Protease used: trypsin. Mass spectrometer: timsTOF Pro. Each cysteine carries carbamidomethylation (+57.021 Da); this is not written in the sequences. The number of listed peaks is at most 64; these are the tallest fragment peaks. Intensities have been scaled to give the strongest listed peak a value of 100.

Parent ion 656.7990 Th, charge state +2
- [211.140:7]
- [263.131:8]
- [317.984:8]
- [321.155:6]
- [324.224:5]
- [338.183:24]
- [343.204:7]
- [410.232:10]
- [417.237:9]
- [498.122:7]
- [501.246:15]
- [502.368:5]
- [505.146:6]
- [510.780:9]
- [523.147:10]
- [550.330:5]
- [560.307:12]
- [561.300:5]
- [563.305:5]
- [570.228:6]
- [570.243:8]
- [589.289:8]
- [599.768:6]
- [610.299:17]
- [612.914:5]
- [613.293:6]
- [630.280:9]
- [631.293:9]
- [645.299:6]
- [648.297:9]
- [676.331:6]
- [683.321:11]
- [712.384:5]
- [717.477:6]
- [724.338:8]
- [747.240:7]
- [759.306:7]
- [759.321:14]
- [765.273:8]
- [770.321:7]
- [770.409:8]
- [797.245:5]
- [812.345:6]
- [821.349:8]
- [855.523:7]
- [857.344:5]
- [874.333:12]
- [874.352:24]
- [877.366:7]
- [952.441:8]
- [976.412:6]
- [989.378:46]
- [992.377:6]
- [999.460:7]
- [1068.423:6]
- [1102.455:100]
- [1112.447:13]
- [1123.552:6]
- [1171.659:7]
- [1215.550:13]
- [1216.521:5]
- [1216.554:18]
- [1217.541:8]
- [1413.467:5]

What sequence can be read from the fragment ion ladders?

In neutral form, the 2+ precursor at m/z 656.7990 has a mass of 1311.583 Da.

y ladder as read from the C-terminus, with water plus a proton (19.018) as the base:
y2 338.183: +319.165 = a gap consistent with R + Y
y3 501.246: +163.063 = Y
y4 630.280: +129.034 = E
y5 759.321: +129.041 = E
y6 874.352: +115.031 = D
y7 989.378: +115.026 = D
y8 1102.455: +113.077 = L/I
y9 1215.550: +113.095 = L/I
Step from the last y ion to MH+: 97.04 = P

b ladder, read from the N-terminal end, beginning with a proton (1.007):
b2 211.140: +210.133 = a gap consistent with L/I + P
b3 324.224: +113.084 = L/I
b? 683.321: +359.097 = a gap of unknown composition

These singly charged ions give only part of the sequence: PLLDDEEY[319.165 Da]. L = Leu or Ile.

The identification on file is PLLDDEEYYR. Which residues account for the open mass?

319.165: YR, 319.164 by calculation
Its calculated mass is 1311.598 Da, and the precursor gives 1311.583.

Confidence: 99%
Fragment annotation:
y8: 1102.455
y7: 989.378
y6: 874.352
y2: 338.183
y9 13C: 1216.554
y3: 501.246
y5: 759.321
y9: 1215.550
b6: 683.321
y4: 630.280
prec-NH3++: 648.297
b2: 211.140
y2-NH3: 321.155
y9-NH3++: 599.768
b3: 324.224
y6-NH3: 857.344